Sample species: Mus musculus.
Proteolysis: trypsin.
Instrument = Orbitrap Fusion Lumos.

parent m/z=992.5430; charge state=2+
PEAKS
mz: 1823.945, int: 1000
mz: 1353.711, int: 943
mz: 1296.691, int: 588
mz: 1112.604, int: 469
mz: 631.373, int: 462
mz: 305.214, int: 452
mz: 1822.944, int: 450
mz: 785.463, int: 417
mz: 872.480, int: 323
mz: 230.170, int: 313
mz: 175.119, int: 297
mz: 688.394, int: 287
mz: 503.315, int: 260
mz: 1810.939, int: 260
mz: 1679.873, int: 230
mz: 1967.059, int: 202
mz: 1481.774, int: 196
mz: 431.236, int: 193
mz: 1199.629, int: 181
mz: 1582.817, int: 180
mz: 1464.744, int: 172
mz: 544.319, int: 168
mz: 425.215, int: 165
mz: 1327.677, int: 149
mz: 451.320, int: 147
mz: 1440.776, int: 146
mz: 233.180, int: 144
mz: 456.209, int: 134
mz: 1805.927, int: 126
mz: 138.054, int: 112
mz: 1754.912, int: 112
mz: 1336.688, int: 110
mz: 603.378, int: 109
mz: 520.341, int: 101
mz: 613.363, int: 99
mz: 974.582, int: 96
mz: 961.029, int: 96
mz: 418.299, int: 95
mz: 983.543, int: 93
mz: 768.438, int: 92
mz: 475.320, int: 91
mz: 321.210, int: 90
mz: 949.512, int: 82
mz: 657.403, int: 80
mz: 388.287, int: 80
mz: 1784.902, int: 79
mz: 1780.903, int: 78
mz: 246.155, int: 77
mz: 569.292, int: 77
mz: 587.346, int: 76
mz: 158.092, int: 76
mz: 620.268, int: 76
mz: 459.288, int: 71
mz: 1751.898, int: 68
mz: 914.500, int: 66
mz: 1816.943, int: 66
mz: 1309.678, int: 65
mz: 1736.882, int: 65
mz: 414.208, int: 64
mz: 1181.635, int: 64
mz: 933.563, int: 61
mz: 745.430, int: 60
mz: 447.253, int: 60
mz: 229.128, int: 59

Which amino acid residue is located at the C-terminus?
Arginine, symbol R.

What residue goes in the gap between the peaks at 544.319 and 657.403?
The two peaks differ by 113.084; this matches leucine or isoleucine (L/I), residue mass 113.084.

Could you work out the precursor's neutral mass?
Evaluating 2 × (m/z − 1.00728) gives 1983.071 Da.

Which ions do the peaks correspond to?
ion	m/z
y1	175.119
y2	246.155
y4	431.236
y5	544.319
y6	657.403
y8	914.500
y10	1112.604
y12	1296.691
y13	1353.711
y14	1481.774
y15	1582.817
b2	503.315
b3	631.373
b4	688.394
b6	872.480
b9	1199.629
b10	1327.677
b11	1440.776
y1-NH3	158.092
y2-NH3	229.128
y4-NH3	414.208
y7-NH3	768.438
y13-NH3	1336.688
y14-NH3	1464.744
b3-H2O	613.363
b10-H2O	1309.678
a2	475.320
a3	603.378
precursor-H2O^2	983.543
PTEQ internal	456.209
PTEQL internal	569.292
intact tag	305.214

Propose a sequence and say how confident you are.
{"(tmtpro)-PTQGPSPTEQLLGQAR": 0.99}